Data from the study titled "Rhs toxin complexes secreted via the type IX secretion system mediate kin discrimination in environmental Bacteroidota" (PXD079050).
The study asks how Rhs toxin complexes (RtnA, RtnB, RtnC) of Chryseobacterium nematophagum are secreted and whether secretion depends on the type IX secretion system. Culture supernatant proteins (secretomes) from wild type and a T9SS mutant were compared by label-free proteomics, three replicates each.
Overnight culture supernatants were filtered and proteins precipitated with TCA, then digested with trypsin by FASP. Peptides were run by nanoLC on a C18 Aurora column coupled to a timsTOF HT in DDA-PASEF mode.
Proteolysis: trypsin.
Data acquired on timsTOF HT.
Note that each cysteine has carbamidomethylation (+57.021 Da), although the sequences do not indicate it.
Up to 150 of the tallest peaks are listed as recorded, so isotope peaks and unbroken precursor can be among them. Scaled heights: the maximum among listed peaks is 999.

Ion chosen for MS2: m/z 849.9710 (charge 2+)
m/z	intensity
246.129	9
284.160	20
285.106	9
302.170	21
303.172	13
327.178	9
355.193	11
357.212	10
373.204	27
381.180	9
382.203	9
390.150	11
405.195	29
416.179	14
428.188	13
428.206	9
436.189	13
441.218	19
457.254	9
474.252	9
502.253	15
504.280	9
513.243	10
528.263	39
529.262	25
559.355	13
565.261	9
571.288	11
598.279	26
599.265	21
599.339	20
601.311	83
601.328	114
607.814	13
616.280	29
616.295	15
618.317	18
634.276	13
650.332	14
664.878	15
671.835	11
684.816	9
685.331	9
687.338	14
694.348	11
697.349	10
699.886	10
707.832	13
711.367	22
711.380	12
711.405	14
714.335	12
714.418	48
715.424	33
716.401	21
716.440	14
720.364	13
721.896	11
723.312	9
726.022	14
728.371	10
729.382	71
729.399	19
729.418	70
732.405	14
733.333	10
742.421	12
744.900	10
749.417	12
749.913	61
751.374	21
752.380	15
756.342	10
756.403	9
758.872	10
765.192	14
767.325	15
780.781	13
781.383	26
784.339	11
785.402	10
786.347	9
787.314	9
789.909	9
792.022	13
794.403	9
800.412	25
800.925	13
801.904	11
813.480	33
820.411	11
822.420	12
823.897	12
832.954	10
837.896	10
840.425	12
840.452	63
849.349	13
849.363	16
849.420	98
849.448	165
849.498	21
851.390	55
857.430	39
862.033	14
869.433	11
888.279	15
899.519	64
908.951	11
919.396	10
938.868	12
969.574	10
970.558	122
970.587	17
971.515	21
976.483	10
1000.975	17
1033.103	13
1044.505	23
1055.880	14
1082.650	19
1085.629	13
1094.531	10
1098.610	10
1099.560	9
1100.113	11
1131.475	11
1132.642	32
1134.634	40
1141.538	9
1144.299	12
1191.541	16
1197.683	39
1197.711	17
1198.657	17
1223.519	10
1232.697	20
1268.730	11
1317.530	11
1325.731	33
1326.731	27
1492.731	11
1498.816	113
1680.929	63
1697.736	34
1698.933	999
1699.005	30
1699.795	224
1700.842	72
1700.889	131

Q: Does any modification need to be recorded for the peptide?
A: Yes. Mods: deamidation on Q15.

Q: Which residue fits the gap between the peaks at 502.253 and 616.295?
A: A residue mass of 114.043, that of asparagine (N), matches the observed gap of 114.042.

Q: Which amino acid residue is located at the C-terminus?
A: K, lysine.

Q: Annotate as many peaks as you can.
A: 405.20 is y3 +EQ[+0.9840]K, 601.31 is y5 +PV, 729.42 is y6 +K, 899.52 is y8 +GI, 970.56 is y9 +A, 1197.68 is y11 +NI, 599.34 is y11^2, 1498.82 is y14 +TAE, 749.91 is y14^2, 302.17 is b3 +SLT, 373.20 is b4 +A, 502.25 is b5 +E, 616.30 is b6 +N, 729.38 is b7 +I, 800.41 is b8 +A, 857.43 is b9 +G, 1098.61 is b11 +IK, 711.41 is y6-H2O, 284.16 is b3-H2O, 355.19 is b4-H2O, 598.28 is b6-H2O, 599.27 is b6-NH3, 711.37 is b7-H2O, 840.43 is b9-NH3, 1698.93 is prec, 416.18 is int(TAEN)

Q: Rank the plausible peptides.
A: SLTAENIAGIKPVEQ[+0.9840]K
P(correct): 95%

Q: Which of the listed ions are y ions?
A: y3, y5, y6, y8, y9, y11 and y14.

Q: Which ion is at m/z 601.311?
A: The ion observed at m/z 601.311 is y5. It represents the last 5 residues (PVEQK), charge 1+.

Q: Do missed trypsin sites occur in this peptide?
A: No site was missed.

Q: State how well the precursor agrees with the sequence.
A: Using the theoretical m/z of 849.9673, one obtains an error of +4.4 ppm.